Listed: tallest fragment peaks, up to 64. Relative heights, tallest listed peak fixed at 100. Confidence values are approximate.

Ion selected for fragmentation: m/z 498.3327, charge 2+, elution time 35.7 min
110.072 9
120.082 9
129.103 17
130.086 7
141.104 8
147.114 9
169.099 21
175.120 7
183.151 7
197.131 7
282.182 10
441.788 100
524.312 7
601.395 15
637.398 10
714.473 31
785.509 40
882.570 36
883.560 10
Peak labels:
- y1 +K, 147.114
- y5, 601.395
- y6 +L, 714.473
- y7 +A, 785.509
- y8 +P, 882.570
- y8 2+, 441.788
- b3 +IPA, 282.182
- b6 +LLE, 637.398
- y1-H2O, 129.103
- y1-NH3, 130.086
- a2, 183.151
- int PA-CO, 141.104
- int PA, 169.099
- int PALLE, 524.312
Match: IPALLELVK (near certain, 99%)
Precursor mass error: +8.2 ppm
Share of listed intensity explained: 88%
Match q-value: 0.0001
Observed mass: 994.651 Da
Residues whose order the peaks leave open: L5-E6, L7-V8

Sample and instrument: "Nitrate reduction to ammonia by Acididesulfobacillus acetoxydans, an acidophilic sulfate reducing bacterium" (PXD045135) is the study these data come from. Sample origin: Acididesulfobacillus acetoxydans. Conditions of this sample: strain: DSM 29876; material: cells; medium: anoxic basal medium with glycerol and yeast extract; time: mid-exponential phase; treatment: nitrate as electron acceptor (20 mM nitrate). Digestion protease: trypsin. Note that the data were acquired on Orbitrap Exploris 480 with HCD fragmentation.